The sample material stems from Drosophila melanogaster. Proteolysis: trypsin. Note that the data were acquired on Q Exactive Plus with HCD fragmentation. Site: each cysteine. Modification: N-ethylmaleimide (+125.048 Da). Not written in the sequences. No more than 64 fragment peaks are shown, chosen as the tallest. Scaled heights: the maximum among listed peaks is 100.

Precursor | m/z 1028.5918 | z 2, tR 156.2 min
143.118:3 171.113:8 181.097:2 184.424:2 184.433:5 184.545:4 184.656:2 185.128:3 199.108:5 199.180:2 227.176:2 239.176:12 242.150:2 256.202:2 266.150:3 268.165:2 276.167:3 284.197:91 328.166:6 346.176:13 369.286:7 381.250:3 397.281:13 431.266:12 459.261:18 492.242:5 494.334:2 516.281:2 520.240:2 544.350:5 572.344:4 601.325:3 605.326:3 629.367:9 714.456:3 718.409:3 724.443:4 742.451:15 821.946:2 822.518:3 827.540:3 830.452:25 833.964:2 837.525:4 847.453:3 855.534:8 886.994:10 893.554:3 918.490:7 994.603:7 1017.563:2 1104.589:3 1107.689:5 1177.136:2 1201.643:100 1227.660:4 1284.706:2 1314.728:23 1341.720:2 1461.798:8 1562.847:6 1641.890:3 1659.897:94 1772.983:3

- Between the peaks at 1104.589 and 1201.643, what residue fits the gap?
  The observed gap, 97.054, agrees with the residue mass of proline (P), 97.053.

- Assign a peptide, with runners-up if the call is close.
  GLILPTFLPSVAELLSETR 0.99

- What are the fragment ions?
  a_2 = 143.118 | b_2 = 171.113 | PT-H2O internal = 181.097 | PT internal = 199.108 | LI-CO internal = 199.180 | LI internal = 227.176 | a_3 = 256.202 | y_2 = 276.167 | b_3 = 284.197 | PTF-H2O internal = 328.166 | PTF internal = 346.176 | a_4 = 369.286 | b_4 = 397.281 | LPTF internal = 459.261 | y_4 = 492.242 | b_5 = 494.334 | y_11²⁺ = 601.325 | y_5 = 605.326 | a_7 = 714.456 | y_6 = 718.409 | b_7-H2O = 724.443 | b_7 = 742.451 | y_15-NH3²⁺ = 821.946 | a_8 = 827.540 | y_15²⁺ = 830.452 | b_8-H2O = 837.525 | y_7 = 847.453 | b_8 = 855.534 | y_16²⁺ = 886.994 | y_8 = 918.490 | y_9 = 1017.563 | y_10 = 1104.589 | y_11 = 1201.643 | y_12 = 1314.728 | y_13 = 1461.798 | y_14 = 1562.847 | y_15-H2O = 1641.890 | y_15 = 1659.897 | y_16 = 1772.983

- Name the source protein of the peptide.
  Protein downstream neighbor of son homolog (hd, Q9VNA8), residues 463 to 481.

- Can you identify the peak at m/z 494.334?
  m/z: 494.334 | Ion: b_5 | Description: the first 5 residues (GLILP), charge 1+

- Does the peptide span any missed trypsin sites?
  None.